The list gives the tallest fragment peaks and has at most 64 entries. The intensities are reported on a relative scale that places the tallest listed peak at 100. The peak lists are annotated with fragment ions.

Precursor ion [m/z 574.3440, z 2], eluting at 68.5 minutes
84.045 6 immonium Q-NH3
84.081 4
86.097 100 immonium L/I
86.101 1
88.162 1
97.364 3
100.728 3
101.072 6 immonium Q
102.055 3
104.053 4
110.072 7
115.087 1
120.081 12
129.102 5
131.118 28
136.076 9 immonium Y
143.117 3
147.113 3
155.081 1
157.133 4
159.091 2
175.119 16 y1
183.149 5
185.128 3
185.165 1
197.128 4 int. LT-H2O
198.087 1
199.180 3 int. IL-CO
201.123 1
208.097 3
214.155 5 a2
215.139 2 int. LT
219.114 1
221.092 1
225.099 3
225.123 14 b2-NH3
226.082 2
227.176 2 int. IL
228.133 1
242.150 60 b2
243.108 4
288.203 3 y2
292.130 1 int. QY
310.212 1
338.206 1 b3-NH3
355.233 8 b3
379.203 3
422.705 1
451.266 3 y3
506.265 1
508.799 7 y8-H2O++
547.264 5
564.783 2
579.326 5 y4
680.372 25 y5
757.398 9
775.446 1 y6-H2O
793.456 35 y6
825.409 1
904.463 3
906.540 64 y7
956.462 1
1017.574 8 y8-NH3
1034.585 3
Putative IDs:
  LQILTQYIR (confident)
Modifications: none
Monoisotopic mass: 1146.6761 Da
Precursor mass error: -2.3 ppm
Precursor neutral mass: 1146.673 Da
Stretches of unproven order: L1-Q2

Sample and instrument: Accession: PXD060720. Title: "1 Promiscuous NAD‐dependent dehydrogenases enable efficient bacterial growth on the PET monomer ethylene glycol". This one is from Paracoccus denitrificans SD1. The sample: material: cells. Proteins were digested with trypsin. Fragmentation: HCD; instrument: Orbitrap Exploris 480.